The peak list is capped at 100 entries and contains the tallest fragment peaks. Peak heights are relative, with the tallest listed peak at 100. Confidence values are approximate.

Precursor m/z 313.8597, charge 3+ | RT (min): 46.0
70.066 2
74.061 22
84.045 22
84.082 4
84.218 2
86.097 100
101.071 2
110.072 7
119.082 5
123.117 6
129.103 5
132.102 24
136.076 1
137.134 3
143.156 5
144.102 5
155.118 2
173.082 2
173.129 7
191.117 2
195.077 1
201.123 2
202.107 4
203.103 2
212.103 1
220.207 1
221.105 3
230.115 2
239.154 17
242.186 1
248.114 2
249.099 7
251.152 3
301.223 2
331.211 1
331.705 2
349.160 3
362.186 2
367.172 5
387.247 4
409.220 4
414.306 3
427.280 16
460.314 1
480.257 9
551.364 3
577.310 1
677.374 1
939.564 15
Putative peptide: TQHLKSIL [fairly confident]
Formula: C42H74N12O12
Theoretical neutral mass: 938.5549 Da
Precursor mass error: +2.5 ppm
Matched intensity: 66%
Bonds covered: 4 of 7
Observed mass: 938.557 Da
Peak labels: a1 = 74.061, immonium Q-NH3 = 84.045, immonium K-NH3 = 84.082, immonium L/I = 86.097, immonium Q = 101.071, immonium H = 110.072, y1 = 132.102, int SI-CO = 173.129, int SI = 201.123, b2-H2O = 212.103, b2 = 230.115, int LK = 242.186, int HL = 251.152, b3-H2O = 349.160, b3 = 367.172, y4 = 460.314, b4 = 480.257, b6-H2O = 677.374, precursor = 939.564

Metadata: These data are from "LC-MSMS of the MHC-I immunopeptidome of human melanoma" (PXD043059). The sample derives from Homo sapiens. Sample preparation did not include digestion with a protease. Source instrument: orbitrap.